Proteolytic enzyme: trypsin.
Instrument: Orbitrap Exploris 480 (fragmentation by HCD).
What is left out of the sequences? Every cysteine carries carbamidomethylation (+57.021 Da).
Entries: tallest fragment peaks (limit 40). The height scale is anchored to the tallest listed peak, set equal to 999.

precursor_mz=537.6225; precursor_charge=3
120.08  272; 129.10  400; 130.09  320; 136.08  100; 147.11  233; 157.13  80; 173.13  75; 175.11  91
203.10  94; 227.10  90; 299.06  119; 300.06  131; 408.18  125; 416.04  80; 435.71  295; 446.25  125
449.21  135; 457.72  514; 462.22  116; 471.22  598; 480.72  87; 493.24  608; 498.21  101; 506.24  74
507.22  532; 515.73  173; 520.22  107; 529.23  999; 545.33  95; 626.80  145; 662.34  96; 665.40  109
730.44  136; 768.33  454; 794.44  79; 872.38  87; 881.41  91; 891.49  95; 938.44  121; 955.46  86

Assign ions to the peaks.
120.08 -> imm. F, 129.10 -> y1-18, 130.09 -> y1-17, 147.11 -> y1, 506.24 -> b4, 545.33 -> y5, 626.80 -> b11^2, 730.44 -> y7, 768.33 -> b6, 881.41 -> b7, 938.44 -> b8

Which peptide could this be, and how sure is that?
DRFSFDLGKGEVIK
Posterior probability: 0.99